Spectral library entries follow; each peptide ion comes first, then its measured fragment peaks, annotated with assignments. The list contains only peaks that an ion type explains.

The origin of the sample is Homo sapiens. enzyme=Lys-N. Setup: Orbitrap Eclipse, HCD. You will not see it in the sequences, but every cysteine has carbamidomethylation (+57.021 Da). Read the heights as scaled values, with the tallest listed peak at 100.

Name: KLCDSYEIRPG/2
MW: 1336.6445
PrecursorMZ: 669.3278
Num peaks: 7
442.275 17 y(4)
583.279 13 b(9)++
660.822 17 precursor-NH3++
821.417 52 y(7)
936.449 39 y(8)
1096.469 100 y(9)
1209.563 49 y(10)
Confidence in the match: 99%

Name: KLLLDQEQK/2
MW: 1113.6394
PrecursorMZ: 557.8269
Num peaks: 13
129.102 100 y(1)-H2O
130.086 6 y(1)-NH3
147.113 8 y(1)
224.175 6 b(2)-H2O
242.187 8 b(2)
257.160 6 y(2)-H2O
275.171 8 y(2)
549.311 9 precursor-NH3++
647.298 21 y(5)
760.379 32 y(6)
840.475 8 b(7)
873.468 59 y(7)
986.545 29 y(8)
Confidence in the match: 99%

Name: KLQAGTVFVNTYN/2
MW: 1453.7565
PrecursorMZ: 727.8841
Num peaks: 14
120.081 39 immonium F
133.061 27 y(1)
136.075 100 immonium Y
198.088 14 NT-H2O internal
216.098 13 NT internal
279.098 17 y(2)-NH3
296.125 23 y(2)
379.157 13 y(3)-H2O
571.327 23 b(11)-H2O++
698.422 37 b(7)
845.485 57 b(8)
944.558 40 b(9)
1058.594 20 b(10)
1141.643 15 b(11)-H2O
Confidence in the match: 99%

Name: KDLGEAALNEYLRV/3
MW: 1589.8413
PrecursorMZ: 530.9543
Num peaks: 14
136.076 50 immonium Y
274.187 32 y(2)
387.272 49 y(3)
543.276 33 b(5)
550.332 96 y(4)
614.317 49 b(6)
657.354 23 a(7)
667.337 18 b(7)-H2O
679.381 56 y(5)
685.346 100 b(7)
776.392 43 y(6)-NH3
793.422 88 y(6)
798.439 18 b(8)
889.470 32 y(7)-NH3
Confidence in the match: 99%